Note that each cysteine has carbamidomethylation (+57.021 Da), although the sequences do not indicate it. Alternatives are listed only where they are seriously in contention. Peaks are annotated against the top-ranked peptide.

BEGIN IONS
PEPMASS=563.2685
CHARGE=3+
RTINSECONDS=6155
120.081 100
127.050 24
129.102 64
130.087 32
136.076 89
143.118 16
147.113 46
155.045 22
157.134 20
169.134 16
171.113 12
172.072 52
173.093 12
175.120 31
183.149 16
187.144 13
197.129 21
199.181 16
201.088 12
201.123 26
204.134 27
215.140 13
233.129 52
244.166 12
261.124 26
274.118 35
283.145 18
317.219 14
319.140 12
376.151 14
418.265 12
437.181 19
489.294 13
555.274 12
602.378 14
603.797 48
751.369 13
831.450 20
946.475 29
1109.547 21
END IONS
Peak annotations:
y1+ 147.113
y3+ 489.294
y4+ 602.378
y6+ 831.450
y7+ 946.475
y8+ 1109.547
y8++ 555.274
y9++ 603.797
b2+ 172.072
b3+ 319.140
y1-H2O+ 129.102
y1-NH3+ 130.087
b2-NH3+ 155.045
internal YP-CO 233.129
internal YP 261.124
internal PYD 376.151
F immonium 120.081
Y immonium 136.076
Candidate: GNFYPYDNDIWRK
Probability: 0.99
Elemental formula: C79H106N20O22
Calculated monoisotopic mass: 1686.7791 Da
Cleavages seen: 9 of 12
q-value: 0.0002
Source protein: Secreted protein (CELE_R105.1, Q21897)
Residues: 80-92
Taxon: Caenorhabditis elegans
Precursor neutral mass: 1686.784 Da
Residues the ladder does not order: G1-N2, N8-D9, W11-R12

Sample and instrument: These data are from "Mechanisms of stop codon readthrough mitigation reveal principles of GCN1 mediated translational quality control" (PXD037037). Species listed for the study: Caenorhabditis elegans and Homo sapiens. Protein digestion was performed with trypsin. Recorded with HCD fragmentation (instrument: Q Exactive HF).